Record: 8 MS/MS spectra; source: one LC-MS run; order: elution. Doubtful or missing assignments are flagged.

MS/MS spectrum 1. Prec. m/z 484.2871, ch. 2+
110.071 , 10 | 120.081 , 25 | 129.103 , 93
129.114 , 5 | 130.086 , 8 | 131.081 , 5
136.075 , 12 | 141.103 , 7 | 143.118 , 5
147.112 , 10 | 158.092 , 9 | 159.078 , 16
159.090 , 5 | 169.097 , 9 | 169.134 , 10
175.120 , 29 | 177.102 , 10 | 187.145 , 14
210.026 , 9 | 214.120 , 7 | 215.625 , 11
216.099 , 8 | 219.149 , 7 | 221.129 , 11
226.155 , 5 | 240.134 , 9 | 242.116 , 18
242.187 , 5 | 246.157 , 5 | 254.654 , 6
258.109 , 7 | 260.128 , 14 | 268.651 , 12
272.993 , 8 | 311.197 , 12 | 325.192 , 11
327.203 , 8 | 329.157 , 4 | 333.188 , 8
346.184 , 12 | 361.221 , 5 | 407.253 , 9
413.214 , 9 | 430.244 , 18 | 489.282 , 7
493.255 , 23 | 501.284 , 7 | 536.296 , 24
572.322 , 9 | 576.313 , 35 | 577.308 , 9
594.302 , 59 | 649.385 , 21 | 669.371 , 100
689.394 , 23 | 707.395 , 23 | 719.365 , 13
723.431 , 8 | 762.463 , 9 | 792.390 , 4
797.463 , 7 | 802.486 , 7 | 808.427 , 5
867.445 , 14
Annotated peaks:
mz,ion
175.120,y1
246.157,y2
333.188,y3
430.244,y4
501.284,y5
572.322,y6
669.371,y7
797.463,y8
158.092,y1-NH3
413.214,y4-NH3
143.118,a2
240.134,internal PAA
129.114,immonium R
Candidate: GLKPAAPSAR
Assignment confidence: almost certain
Molecular formula: C42H74N14O12; Explained intensity: 24%; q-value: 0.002; Taxon: Homo sapiens

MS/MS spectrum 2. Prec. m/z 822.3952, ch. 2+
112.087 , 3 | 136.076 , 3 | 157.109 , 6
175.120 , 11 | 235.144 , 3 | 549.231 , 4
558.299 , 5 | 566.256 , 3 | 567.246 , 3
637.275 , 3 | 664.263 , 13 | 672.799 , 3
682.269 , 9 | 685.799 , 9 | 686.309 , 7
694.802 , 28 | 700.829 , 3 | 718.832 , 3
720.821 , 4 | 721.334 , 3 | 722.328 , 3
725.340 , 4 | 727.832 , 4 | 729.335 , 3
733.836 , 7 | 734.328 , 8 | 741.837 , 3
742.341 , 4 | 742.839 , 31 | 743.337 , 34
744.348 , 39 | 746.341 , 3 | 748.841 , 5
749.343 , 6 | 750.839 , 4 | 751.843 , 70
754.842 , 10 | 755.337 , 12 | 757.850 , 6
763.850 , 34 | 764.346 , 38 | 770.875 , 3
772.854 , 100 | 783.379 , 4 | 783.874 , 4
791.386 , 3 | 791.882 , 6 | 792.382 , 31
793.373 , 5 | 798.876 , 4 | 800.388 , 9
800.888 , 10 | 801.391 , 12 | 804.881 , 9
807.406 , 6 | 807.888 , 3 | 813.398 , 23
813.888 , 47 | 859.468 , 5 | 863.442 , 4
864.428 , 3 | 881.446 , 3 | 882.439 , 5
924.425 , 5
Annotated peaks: none made
Candidate: not identified

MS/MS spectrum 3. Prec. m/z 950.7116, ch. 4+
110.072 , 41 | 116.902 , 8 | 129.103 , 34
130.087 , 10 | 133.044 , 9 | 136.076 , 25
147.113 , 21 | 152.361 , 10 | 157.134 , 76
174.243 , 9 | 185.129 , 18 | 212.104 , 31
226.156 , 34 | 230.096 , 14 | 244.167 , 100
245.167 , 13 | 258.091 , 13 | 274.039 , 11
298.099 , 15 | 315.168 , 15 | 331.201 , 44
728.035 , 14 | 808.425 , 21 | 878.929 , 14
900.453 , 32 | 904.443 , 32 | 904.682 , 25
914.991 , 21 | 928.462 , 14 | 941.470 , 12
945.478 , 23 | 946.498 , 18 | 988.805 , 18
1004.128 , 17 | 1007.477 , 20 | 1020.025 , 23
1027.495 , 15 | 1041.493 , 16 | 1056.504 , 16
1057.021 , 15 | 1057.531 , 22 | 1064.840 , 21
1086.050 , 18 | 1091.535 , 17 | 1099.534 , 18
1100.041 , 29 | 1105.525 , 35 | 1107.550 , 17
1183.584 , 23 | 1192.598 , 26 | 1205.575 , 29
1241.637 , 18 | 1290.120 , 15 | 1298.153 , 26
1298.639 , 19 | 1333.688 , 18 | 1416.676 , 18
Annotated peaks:
mz,ion
147.113,y1
244.167,y2
331.201,y3
808.425,y7
945.478,y8
1105.525,y9
1416.676,y12
1100.041,y19 2+
1205.575,y32 3+
185.129,b2
878.929,b16 2+
1298.153,b24 2+
1064.840,b29 3+
129.103,y1-H2O
130.087,y1-NH3
226.156,y2-H2O
928.462,y8-NH3
1091.535,y19-NH3 2+
1183.584,b22-NH3 2+
157.134,a2
230.096,internal PC(+57.02)-CO
258.091,internal PC(+57.02)
298.099,internal C(+57.02)H
315.168,internal SNI
110.072,immonium H
133.044,immonium C(cam)
136.076,immonium Y
Candidate: ALPC(+57.02)DSARPVPGEYSRPTLEVSPN(+0.98)VC(+57.02)HSNIYSPK as its M+1 isotope
Assignment confidence: highly likely
Molecular formula: C164H256N46O54S2; Explained intensity: 57%; Taxon: Homo sapiens

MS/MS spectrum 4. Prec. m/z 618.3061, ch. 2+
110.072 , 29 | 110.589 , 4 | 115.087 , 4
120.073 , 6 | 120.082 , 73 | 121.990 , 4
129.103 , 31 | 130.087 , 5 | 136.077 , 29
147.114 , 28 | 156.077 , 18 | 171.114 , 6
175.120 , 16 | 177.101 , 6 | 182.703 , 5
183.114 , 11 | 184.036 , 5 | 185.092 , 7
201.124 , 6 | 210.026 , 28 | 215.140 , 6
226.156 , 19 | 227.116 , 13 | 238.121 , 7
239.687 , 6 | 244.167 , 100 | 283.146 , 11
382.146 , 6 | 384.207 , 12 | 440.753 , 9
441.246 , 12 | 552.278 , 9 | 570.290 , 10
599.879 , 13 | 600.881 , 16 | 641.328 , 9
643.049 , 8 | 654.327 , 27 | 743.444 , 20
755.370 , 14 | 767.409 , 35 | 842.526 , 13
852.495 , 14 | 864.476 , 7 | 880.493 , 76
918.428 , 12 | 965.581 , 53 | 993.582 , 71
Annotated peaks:
mz,ion
156.077,y1
227.116,y2
441.246,y4
570.290,y5
641.328,y6
755.370,y7
918.428,y8
171.114,b2
552.278,y5-H2O
110.072,immonium H
120.082,immonium F
136.077,immonium Y
Candidate: LGFYNAETLAH
Assignment confidence: almost certain
Molecular formula: C57H82N14O17; Explained intensity: 25%; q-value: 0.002; Taxon: Homo sapiens

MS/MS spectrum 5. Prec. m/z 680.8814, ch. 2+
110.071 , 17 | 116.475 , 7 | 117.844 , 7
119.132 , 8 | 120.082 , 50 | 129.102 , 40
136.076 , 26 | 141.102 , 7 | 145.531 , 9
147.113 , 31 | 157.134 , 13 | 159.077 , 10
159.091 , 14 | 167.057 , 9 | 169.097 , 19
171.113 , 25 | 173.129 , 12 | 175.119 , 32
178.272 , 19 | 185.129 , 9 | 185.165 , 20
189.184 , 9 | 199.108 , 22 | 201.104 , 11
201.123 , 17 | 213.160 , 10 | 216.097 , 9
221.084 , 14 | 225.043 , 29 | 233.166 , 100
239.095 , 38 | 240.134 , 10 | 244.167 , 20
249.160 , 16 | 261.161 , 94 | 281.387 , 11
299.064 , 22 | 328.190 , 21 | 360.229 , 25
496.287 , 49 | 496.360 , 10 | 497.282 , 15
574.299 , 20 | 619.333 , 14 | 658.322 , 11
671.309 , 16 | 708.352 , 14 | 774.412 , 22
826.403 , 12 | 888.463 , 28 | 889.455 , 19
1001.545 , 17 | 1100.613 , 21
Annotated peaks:
mz,ion
147.113,y1
574.299,y5
774.412,y7
888.463,y8
1001.545,y9
1100.613,y10
261.161,b2
360.229,b3
129.102,y1-H2O
201.123,y2-NH3
233.166,a2
120.082,immonium F
Candidate: FIVLNSLNQNAK
Assignment confidence: almost certain
Molecular formula: C61H101N17O18; Explained intensity: 41%; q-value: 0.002; Taxon: Homo sapiens

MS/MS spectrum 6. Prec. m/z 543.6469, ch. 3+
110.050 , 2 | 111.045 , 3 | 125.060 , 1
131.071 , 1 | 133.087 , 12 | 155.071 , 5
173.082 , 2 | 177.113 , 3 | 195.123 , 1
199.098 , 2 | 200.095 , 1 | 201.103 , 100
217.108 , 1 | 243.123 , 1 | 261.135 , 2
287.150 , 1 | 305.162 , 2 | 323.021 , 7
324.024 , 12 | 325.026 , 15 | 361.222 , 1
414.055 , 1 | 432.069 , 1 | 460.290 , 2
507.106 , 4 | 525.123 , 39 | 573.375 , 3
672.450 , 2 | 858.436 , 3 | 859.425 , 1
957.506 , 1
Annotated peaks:
mz,ion
361.222,y3
460.290,y4
573.375,y5
672.450,y6
858.436,b7
957.506,b8
Candidate: (+57.02)-SRDILTDVVIVVSR
Assignment confidence: less likely
Other contenders: SRDILTD(+57.02)VVIVVSR - less likely; SRD(+57.02)ILTDVVIVVSR - less likely

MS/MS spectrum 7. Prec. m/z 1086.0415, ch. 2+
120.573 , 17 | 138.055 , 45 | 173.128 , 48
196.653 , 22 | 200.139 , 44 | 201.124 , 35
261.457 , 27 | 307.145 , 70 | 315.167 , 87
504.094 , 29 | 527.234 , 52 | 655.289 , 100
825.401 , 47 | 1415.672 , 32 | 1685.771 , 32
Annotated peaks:
mz,ion
307.145,y2
527.234,y4
655.289,y6
825.401,y8
1415.672,y13
201.124,b2
315.167,b3
173.128,a2
Candidate: SLNIQSLQLEGYGIGAGYC(+57.02)K
Assignment confidence: highly likely
Molecular formula: C95H151N25O31S; Explained intensity: 69%; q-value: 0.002; Taxon: Homo sapiens

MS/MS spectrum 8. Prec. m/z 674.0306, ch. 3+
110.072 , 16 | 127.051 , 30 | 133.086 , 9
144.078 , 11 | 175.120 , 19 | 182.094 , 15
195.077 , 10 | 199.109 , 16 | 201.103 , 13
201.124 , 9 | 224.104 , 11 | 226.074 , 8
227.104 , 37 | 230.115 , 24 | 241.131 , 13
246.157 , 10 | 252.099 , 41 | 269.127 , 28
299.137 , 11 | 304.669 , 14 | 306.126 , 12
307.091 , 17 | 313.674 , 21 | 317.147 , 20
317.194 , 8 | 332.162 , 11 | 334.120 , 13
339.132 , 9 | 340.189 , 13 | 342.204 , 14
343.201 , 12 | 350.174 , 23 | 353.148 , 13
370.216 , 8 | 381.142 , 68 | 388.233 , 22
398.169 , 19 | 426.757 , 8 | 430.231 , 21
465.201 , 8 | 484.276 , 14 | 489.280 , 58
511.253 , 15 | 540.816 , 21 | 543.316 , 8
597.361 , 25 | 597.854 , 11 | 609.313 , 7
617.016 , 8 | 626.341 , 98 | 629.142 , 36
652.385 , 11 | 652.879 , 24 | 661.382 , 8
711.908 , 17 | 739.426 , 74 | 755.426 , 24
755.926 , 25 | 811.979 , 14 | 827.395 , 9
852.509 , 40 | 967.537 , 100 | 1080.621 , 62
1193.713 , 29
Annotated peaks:
mz,ion
175.120,y1
246.157,y2
317.194,y3
388.233,y4
489.280,y5
626.341,y6
313.674,y6 2+
739.426,y7
370.216,y7 2+
852.509,y8
426.757,y8 2+
967.537,y9
484.276,y9 2+
1080.621,y10
540.816,y10 2+
1193.713,y11
597.361,y11 2+
661.382,y12 2+
711.908,y13 2+
755.426,y14 2+
811.979,y15 2+
617.016,y17 3+
269.127,b2
398.169,b3
511.253,b4
827.395,b7
609.313,y6-NH3
304.669,y6-H2O 2+
652.385,y12-H2O 2+
652.879,y12-NH3 2+
252.099,b2-NH3
381.142,b3-NH3
144.078,a1
241.131,a2
199.109,internal PE-CO
201.124,internal LS
227.104,internal PE
230.115,internal TQ
299.137,internal STQ-H2O
317.147,internal STQ
340.189,internal PEL
342.204,internal LID
343.201,internal TQL
430.231,internal LSTQ
110.072,immonium H
755.926,y14 2+ isotope
Candidate: (+57.02)-NPELSTQLIDIIHTAAAR
Assignment confidence: more likely than not

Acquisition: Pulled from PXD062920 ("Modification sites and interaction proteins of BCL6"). Organism(s): Homo sapiens. Recorded for this sample: material: BCL6 immunocomplex gel band; extract: BCL6 immunoprecipitation, in-gel trypsin digest; treatment: bait: BCL6. Protein cleavage by trypsin. How were the spectra acquired? On Orbitrap Fusion Lumos, using HCD.